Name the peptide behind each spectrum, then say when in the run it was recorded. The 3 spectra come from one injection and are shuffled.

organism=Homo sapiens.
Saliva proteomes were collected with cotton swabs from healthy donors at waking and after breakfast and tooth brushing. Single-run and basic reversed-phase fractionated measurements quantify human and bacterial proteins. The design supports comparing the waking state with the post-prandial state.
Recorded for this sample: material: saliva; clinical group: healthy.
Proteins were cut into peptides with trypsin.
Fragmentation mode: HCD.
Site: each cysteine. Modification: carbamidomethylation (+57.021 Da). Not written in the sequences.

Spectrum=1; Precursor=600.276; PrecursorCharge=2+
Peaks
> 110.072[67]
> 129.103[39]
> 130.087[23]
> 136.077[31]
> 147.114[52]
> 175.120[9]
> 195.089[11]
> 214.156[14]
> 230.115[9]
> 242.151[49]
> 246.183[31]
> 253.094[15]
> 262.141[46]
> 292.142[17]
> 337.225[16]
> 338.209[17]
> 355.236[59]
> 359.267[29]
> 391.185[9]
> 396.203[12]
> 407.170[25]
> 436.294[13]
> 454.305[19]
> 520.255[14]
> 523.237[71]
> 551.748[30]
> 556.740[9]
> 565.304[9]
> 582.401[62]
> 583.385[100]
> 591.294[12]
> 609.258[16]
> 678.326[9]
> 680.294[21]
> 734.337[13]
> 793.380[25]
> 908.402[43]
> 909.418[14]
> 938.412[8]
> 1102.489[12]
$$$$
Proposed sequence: PGHDLASMEDK, probability 99%
Ions assigned: 523.237 y9^2+, 110.072 imm H, 147.114 y1, 262.141 y2, 908.402 y8, 129.103 y1-H2O, 551.748 y10^2+, 407.170 b4, 793.380 y7, 130.087 y1-NH3, 680.294 y6, 292.142 b3, 609.258 y5, 253.094 HD internal, 520.255 b5, 591.294 b6, 1102.489 y10, 195.089 GH internal, 391.185 y3, 678.326 b7, 938.412 b9
Eluted at 34.6 min

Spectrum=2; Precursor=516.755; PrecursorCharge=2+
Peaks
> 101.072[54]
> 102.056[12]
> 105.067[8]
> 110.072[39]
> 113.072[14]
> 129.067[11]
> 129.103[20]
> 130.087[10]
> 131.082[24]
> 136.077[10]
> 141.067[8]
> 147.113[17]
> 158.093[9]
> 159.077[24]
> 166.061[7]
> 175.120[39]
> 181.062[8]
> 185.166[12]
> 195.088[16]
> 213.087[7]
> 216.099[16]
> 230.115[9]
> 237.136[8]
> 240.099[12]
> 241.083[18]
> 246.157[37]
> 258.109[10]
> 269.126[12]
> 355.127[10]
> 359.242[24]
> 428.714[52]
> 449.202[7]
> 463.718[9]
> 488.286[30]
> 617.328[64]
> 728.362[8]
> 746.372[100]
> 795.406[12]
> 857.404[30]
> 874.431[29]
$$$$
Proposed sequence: ASQEEQ[+0.9840]IAR, probability 99%
Ions assigned: 746.372 y6, 617.328 y5, 101.072 imm Q, 428.714 y7-H2O^2+, 175.120 y1, 246.157 y2, 488.286 y4, 857.404 y7-NH3, 874.431 y7, 359.242 y3, 131.082 a2, 159.077 b2, 216.099 SQ internal, 102.056 imm E, 240.099 QE-H2O internal, 269.126 b3-H2O, 258.109 QE internal, 230.115 QE-CO internal, 158.093 y1-NH3, 728.362 y6-H2O, 141.067 b2-H2O
Eluted at 25.5 min

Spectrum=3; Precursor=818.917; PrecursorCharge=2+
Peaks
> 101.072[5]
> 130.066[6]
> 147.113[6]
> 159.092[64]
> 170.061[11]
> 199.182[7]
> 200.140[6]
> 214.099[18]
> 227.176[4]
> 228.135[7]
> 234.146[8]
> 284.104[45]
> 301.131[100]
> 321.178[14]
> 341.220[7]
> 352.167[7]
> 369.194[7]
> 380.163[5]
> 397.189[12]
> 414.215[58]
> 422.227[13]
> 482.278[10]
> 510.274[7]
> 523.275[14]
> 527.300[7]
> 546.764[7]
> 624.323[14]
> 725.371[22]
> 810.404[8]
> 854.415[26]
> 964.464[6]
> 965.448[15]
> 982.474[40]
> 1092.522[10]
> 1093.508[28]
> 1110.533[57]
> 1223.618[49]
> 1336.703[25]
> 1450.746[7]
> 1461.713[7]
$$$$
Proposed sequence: WNLLQQQ[+0.9840]TTTTSSK, probability 99%
Ions assigned: 301.131 b2, 159.092 imm W, 414.215 b3, 1110.533 y10, 1223.618 y11, 284.104 b2-NH3, 982.474 y9, 1093.508 y10-NH3, 854.415 y8, 1336.703 y12, 725.371 y7, 965.448 y9-NH3, 321.178 y3, 523.275 y5, 624.323 y6, 422.227 y4, 397.189 b3-NH3, 1092.522 y10-H2O, 234.146 y2, 810.404 prec-NH3^2+, 341.220 NLL internal, 527.300 b4, 546.764 y10-H2O^2+, 199.182 LL-CO internal, 228.135 NL internal, 1450.746 y13, 510.274 b4-NH3, 964.464 y9-H2O, 200.140 NL-CO internal, 147.113 y1, 101.072 imm Q, 227.176 LL internal
Eluted at 80.3 min